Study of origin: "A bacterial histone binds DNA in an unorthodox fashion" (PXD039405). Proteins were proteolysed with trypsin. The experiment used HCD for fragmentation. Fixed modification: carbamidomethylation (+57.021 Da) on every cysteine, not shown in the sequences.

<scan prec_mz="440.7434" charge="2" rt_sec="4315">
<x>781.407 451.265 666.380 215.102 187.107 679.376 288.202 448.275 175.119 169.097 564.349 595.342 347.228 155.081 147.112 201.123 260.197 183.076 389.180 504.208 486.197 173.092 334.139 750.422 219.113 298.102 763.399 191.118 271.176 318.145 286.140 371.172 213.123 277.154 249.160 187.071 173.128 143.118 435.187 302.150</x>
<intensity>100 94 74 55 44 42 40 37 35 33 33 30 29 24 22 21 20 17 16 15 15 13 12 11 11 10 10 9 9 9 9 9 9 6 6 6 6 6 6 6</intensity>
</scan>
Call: VDAFTSIK (prob. 99%)
Modifications: none
Formula: C40H65N9O13
Calculated mass: 879.4702 Da
Mass error: +2.3 ppm
Taxon: Bdellovibrio bacteriovorus
Measured neutral mass: 879.472 Da
Stretches of unproven order: none
Fragment annotation: 147.112 = y1, 173.128 = int(SI-CO), 187.071 = int(DA), 187.107 = a2, 191.118 = int(AF-CO), 201.123 = int(SI), 215.102 = b2, 219.113 = int(AF), 260.197 = y2, 286.140 = b3, 334.139 = int(DAF), 347.228 = y3, 435.187 = int(DAFT), 448.275 = y4, 595.342 = y5, 666.380 = y6, 763.399 = y7-H2O, 781.407 = y7